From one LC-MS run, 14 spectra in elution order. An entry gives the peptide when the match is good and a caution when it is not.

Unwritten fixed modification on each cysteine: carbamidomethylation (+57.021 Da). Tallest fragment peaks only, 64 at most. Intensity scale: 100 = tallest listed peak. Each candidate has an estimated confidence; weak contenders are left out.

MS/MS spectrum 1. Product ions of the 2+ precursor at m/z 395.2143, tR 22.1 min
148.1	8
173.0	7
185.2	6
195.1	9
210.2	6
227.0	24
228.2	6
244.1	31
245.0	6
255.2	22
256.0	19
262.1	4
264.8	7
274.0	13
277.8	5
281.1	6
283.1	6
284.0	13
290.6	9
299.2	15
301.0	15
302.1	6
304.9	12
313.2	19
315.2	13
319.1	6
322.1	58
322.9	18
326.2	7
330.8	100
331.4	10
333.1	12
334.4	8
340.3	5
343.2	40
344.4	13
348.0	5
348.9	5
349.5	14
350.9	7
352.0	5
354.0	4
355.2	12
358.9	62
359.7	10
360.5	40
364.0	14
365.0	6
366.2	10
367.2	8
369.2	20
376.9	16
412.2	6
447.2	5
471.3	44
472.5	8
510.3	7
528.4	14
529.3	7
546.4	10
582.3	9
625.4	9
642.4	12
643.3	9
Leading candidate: SRVKGNE - almost certain, 99%
Modified residues: none
Error: -0.0 ppm
Bond coverage: 5 of 6
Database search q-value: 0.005
Taxon: Schizosaccharomyces pombe
Ion assignments:
148.1 y1
227.0 b2-17
244.1 b2
262.1 y2
274.0 y5^2
315.2 a3
319.1 y3
322.1 b6^2
326.2 b3-17
343.2 b3
447.2 y4
471.3 b4
510.3 b5-18
528.4 b5
546.4 y5
625.4 b6-17
642.4 b6

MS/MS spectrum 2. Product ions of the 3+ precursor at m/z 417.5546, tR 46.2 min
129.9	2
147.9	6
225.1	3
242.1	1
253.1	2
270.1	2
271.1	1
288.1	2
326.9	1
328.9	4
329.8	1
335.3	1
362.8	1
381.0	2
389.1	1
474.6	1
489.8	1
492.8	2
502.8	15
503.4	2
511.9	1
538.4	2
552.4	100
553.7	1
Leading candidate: FRDTTRVGAVE - highly likely, 90%
Modified residues: none
Error: +0.4 ppm
Bond coverage: 2 of 10
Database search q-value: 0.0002
Taxon: Schizosaccharomyces pombe
Ion assignments:
147.9 y1
502.8 b9^2
552.4 y10^2 or b10^2

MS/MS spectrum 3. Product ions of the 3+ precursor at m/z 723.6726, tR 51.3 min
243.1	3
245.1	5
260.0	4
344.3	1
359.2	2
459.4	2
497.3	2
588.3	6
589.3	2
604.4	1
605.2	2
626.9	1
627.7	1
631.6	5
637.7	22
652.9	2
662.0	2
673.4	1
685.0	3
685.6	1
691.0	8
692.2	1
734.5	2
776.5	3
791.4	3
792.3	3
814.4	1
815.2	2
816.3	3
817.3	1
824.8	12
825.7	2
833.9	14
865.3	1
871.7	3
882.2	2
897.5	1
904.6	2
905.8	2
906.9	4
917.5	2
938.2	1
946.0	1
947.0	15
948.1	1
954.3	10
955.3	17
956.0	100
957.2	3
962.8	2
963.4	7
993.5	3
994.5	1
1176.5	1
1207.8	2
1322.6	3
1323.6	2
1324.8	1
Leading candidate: VCPANWHKGSDTIDTKNPE - almost certain, 99%
Modified residues: only the fixed ones
Error: +0.1 ppm
Bond coverage: 11 of 18
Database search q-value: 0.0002
Taxon: Schizosaccharomyces pombe
Ion assignments:
245.1 y2
260.0 b2
359.2 y3
588.3 y5
589.3 y5 isotope
637.7 y17^3
652.9 y12^2
691.0 y18^3
791.4 b14^2
816.3 y7
817.3 y7 isotope
871.7 y15^2
905.8 b16^2
906.9 y16^2
917.5 y8
954.3 b17-18^2 or b17-17^2
955.3 y17^2
993.5 b8
994.5 b8 isotope

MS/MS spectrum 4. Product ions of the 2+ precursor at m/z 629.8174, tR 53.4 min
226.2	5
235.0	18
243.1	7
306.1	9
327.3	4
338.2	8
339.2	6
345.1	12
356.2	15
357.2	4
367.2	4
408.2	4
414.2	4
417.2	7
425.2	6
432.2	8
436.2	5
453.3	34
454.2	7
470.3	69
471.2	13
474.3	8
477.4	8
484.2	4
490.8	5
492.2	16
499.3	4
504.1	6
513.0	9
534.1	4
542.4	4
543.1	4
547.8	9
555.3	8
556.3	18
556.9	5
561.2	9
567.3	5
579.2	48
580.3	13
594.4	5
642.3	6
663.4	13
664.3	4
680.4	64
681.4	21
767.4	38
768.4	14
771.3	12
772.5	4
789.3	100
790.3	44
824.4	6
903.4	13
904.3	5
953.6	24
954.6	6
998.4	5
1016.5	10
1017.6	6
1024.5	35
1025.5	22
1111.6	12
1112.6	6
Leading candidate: NKINPISGEASE - almost certain, 99%
Modified residues: none
Error: +0.1 ppm
Bond coverage: 10 of 11
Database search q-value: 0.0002
Taxon: Schizosaccharomyces pombe
Ion assignments:
226.2 b2-17
235.0 y2
243.1 b2
306.1 y3
338.2 b3-18
356.2 b3
357.2 b3 isotope
417.2 y4-18
453.3 b4-17
454.2 b4-17 isotope
470.3 b4
471.2 b4 isotope
492.2 y5
513.0 b10^2
556.3 b11^2
561.2 y6-18
567.3 b5
579.2 y6
580.3 y6 isotope
663.4 b6-17
664.3 b6-17 isotope
680.4 b6
681.4 b6 isotope
767.4 b7
768.4 b7 isotope
771.3 y8-18
772.5 y8-18 isotope
789.3 y8
790.3 y8 isotope
824.4 b8
903.4 y9
904.3 y9 isotope
953.6 b9
954.6 b9 isotope
998.4 y10-18
1016.5 y10
1017.6 y10 isotope
1024.5 b10
1025.5 b10 isotope
1111.6 b11
1112.6 b11 isotope

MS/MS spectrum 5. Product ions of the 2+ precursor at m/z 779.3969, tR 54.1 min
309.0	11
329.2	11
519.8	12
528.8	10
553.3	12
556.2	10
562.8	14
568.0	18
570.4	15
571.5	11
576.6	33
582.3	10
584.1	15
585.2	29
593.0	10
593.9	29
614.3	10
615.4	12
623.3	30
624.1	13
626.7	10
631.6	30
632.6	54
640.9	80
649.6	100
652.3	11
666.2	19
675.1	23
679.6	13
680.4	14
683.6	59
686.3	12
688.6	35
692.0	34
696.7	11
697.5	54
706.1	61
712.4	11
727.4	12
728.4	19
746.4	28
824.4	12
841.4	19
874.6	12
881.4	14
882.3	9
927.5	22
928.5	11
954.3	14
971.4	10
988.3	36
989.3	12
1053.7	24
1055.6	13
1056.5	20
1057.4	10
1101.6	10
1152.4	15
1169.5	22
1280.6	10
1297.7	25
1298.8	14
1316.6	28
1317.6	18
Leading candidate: LQSQLNQDKNQIE - almost certain, 99%
Modified residues: none
Error: -0.1 ppm
Bond coverage: 10 of 12
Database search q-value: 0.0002
Taxon: Schizosaccharomyces pombe
Ion assignments:
329.2 b3
553.3 b5-17
570.4 b5
614.3 y5-17
615.4 y10^2
649.6 b11^2
706.1 b12^2
746.4 y6
927.5 b8
928.5 b8 isotope
988.3 y8
989.3 y8 isotope
1055.6 b9
1101.6 y9
1169.5 b10
1280.6 b11-17
1297.7 b11
1298.8 b11 isotope
1316.6 y11
1317.6 y11 isotope

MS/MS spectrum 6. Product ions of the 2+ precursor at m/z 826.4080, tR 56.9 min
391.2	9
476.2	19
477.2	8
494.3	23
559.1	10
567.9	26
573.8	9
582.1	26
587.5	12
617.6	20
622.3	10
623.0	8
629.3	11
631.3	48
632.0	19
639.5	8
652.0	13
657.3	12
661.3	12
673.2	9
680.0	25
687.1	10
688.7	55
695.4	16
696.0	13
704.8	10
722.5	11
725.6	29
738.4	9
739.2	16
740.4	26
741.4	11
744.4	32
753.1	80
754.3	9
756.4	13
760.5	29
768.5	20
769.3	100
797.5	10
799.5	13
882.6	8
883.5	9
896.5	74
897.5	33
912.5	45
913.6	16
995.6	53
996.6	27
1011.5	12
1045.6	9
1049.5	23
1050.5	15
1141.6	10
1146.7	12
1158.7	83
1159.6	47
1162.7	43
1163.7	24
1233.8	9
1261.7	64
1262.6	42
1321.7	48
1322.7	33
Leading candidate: DSKYYVRHLVNEE - almost certain, 99%
Modified residues: none
Error: +0.8 ppm
Bond coverage: 11 of 12
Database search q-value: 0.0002
Taxon: Schizosaccharomyces pombe
Ion assignments:
391.2 y3
476.2 b4-18
494.3 b4
629.3 a5
631.3 b10^2
657.3 b5
661.3 y10^2
725.6 y11^2
738.4 b6-18
740.4 y6
741.4 y6 isotope
753.1 b12^2
756.4 b6
769.3 y12^2
896.5 y7
897.5 y7 isotope
912.5 b7
913.6 b7 isotope
995.6 y8
996.6 y8 isotope
1049.5 b8
1050.5 b8 isotope
1141.6 y9-17
1158.7 y9
1159.6 y9 isotope
1162.7 b9
1163.7 b9 isotope
1261.7 b10
1262.6 b10 isotope
1321.7 y10
1322.7 y10 isotope

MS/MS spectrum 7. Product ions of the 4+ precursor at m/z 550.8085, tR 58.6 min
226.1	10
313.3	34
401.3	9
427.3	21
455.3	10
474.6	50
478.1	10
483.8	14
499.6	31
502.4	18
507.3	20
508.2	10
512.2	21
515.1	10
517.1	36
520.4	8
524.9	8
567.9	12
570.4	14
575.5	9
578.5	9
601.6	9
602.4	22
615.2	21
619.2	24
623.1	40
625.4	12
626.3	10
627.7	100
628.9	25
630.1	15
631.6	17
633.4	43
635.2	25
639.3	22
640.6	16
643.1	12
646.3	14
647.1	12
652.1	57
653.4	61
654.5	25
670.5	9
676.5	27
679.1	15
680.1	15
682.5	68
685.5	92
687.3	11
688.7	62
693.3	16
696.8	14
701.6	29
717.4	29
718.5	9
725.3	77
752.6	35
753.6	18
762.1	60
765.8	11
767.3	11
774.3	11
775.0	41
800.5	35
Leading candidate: GVNRLLVGNKSDMVDKKVVE - almost certain, 99%
Modified residues: none
Error: +0.2 ppm
Bond coverage: 9 of 19
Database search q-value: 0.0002
Taxon: Schizosaccharomyces pombe
Ion assignments:
427.3 b4
474.6 y8^2 or y4
575.5 y10^2
602.4 y5
627.7 b12^2
639.3 y11^2
653.4 b6
654.5 b6 isotope
682.5 y18^3
717.4 y6
718.5 y6 isotope
725.3 y13^2
752.6 b7
753.6 b7 isotope

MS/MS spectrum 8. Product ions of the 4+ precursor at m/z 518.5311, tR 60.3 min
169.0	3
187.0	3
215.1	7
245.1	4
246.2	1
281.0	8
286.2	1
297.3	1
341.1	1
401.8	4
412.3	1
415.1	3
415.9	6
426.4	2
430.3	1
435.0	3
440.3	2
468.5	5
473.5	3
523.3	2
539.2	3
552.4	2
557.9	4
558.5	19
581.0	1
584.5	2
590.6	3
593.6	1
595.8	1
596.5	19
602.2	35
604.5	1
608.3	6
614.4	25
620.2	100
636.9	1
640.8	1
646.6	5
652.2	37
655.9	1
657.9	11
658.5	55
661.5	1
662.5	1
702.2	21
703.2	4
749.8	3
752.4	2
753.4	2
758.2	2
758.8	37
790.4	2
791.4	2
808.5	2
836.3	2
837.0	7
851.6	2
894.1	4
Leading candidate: VDANGVLTVSAVDKSGKGKPE - almost certain, 99%
Modified residues: none
Error: -0.2 ppm
Bond coverage: 6 of 20
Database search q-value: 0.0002
Taxon: Schizosaccharomyces pombe
Ion assignments:
215.1 b2
245.1 y2
415.9 y8^2
558.5 y11^2 or y5
602.2 y12^2
620.2 y19^3
652.2 y20-18^3 or b7-17
657.9 y20^3
702.2 y7 or y14^2
752.4 b8-18
758.8 y15^2

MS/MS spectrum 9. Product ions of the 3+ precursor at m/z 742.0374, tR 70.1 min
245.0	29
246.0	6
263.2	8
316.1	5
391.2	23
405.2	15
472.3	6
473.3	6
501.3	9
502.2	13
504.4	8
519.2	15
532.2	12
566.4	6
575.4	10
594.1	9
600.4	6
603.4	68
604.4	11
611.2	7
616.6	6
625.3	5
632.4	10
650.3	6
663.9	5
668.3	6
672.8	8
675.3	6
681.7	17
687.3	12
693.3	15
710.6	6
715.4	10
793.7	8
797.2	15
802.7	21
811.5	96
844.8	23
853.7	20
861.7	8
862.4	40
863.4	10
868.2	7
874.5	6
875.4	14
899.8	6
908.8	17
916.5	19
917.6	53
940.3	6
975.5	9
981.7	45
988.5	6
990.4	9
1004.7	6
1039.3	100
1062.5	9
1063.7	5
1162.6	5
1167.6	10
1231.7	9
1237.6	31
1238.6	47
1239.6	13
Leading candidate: VVKYIPSSNSSSIDDIQKDE - almost certain, 99%
Modified residues: none
Error: -0.1 ppm
Bond coverage: 12 of 19
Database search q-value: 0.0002
Taxon: Schizosaccharomyces pombe
Ion assignments:
245.0 y2-18
263.2 y2
391.2 y3
472.3 b4-18
473.3 b4-17
501.3 y4-18
502.2 y4-17
519.2 y4
566.4 y10-18^2
575.4 y10^2 or a5
603.4 b5
604.4 b5 isotope
625.3 b12^2
632.4 y5
681.7 b13^2
693.3 b19^3
797.2 b15^2
811.5 y15^2
844.8 b16-18^2 or b16-17^2
853.7 b16^2
862.4 y7
863.4 y7 isotope
868.2 y16^2
874.5 b8
917.6 b17^2
975.5 y8
981.7 b18^2
988.5 b9
1039.3 b19^2
1062.5 y9
1063.7 y9 isotope
1162.6 b11
1231.7 b12-18

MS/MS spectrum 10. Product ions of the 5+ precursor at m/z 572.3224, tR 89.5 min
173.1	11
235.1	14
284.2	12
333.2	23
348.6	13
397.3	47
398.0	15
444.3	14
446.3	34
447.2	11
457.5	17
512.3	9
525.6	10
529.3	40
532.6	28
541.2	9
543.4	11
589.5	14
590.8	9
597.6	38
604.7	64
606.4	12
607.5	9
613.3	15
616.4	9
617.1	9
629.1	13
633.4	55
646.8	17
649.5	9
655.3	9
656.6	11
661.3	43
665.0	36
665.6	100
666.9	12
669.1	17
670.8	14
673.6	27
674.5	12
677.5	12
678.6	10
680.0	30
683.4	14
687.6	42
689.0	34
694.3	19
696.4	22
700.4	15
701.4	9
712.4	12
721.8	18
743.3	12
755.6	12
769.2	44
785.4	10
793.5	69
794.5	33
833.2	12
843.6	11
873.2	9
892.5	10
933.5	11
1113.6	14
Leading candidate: SLKDTAERVLPYYKSTIVPHILKGE - almost certain, 99%
Modified residues: none
Error: +0.2 ppm
Bond coverage: 11 of 24
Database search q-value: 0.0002
Taxon: Schizosaccharomyces pombe
Ion assignments:
173.1 a2
333.2 y3
397.3 y7^2
444.3 b4
446.3 y4
447.2 y4 isotope
597.6 y11^2
616.4 b6
661.3 y12^2
687.6 b12^2
689.0 b18^3
696.4 y6
743.3 y13^2
769.2 b13^2
793.5 y7
794.5 y7 isotope
833.2 b14^2
873.2 y15^2
892.5 y8
1113.6 b10

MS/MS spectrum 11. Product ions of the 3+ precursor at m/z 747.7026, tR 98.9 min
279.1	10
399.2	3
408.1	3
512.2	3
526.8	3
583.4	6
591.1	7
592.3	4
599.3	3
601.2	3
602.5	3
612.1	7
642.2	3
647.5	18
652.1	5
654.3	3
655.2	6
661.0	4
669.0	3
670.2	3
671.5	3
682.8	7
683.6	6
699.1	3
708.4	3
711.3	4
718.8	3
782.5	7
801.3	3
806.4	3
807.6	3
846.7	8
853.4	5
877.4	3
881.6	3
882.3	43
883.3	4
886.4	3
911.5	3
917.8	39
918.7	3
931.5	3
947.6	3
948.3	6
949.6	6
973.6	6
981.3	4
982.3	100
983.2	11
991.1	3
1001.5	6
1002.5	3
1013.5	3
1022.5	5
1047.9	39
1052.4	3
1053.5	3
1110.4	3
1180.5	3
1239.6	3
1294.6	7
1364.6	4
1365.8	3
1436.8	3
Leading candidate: LAAQQAAAQQAQLAAQQAAEME - highly likely, 90%
Modified residues: none
Error: +0.2 ppm
Bond coverage: 15 of 21
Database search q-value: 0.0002
Taxon: Schizosaccharomyces pombe
Ion assignments:
279.1 y2
408.1 y3
512.2 b5
526.8 b11^2
583.4 b6
647.5 b13^2
654.3 b7
682.8 b14^2
708.4 b8-17
782.5 b16^2
806.4 y7
846.7 b17^2
853.4 b9
877.4 y8
882.3 b18^2
917.8 b19^2
948.3 y9
982.3 b20^2
1047.9 b21^2
1052.4 b11
1180.5 b12
1364.6 b14

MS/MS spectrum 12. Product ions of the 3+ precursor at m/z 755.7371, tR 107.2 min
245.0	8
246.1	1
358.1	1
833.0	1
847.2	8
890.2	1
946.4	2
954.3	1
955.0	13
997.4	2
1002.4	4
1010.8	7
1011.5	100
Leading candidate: AIDGKLGSLLHLTSEGVSELPE - about even, 60%
Ion assignments:
245.0 y2
358.1 y3
946.4 y9
1011.5 b20^2

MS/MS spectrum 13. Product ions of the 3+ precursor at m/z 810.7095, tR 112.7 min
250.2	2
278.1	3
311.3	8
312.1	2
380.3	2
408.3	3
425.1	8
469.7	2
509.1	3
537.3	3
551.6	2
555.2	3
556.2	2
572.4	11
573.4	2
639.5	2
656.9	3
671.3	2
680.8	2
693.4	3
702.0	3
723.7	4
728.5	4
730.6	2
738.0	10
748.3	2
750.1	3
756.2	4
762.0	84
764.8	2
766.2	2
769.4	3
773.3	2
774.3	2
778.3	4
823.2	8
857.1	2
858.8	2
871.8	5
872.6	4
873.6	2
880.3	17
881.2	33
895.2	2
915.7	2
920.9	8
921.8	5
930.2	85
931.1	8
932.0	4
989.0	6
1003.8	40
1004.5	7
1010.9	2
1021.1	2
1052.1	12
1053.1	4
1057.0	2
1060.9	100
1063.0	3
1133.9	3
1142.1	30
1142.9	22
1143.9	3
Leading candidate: DFKSLHPLYEEDVADVFNYE - almost certain, 99%
Modified residues: none
Error: +0.1 ppm
Bond coverage: 8 of 19
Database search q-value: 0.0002
Taxon: Schizosaccharomyces pombe
Ion assignments:
311.3 y2
425.1 y3
572.4 y4
728.5 b6
738.0 b12^2
762.0 b19^3
769.4 y6-17
823.2 b14^2
880.3 b15^2
930.2 b16^2
1003.8 b17^2
1060.9 b18^2
1142.1 b19^2

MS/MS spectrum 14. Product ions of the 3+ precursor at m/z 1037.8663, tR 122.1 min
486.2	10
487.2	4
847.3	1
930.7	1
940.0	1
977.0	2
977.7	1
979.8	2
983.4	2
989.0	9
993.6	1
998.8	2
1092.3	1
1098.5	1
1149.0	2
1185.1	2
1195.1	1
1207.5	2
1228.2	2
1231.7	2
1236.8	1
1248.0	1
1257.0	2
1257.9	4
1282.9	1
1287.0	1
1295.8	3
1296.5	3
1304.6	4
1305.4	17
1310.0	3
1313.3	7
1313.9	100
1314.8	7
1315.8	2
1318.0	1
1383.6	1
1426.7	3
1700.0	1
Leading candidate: TSAAYYSALTSDSTPSILALTRQNLPQLE - highly likely, 90%
Modified residues: none
Error: -0.0 ppm
Bond coverage: 3 of 28
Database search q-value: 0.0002
Taxon: Schizosaccharomyces pombe
Ion assignments:
486.2 y4
487.2 y4 isotope
1257.0 b24^2
1304.6 b25-18^2
1305.4 b25-17^2
1310.0 y24^2
1313.9 b25^2

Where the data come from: The sample originates from Schizosaccharomyces pombe OY26. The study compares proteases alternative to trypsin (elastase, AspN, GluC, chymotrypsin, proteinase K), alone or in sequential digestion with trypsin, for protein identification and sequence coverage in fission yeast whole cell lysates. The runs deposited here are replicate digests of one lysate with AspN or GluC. Recorded for this sample: strain: oy26; material: whole cell lysate; extract: in-gel digest with GluC. Protease: Glu-C. Instrument: LTQ Orbitrap Elite, CID. Fragments were measured at unit resolution, so match them within 0.5 m/z.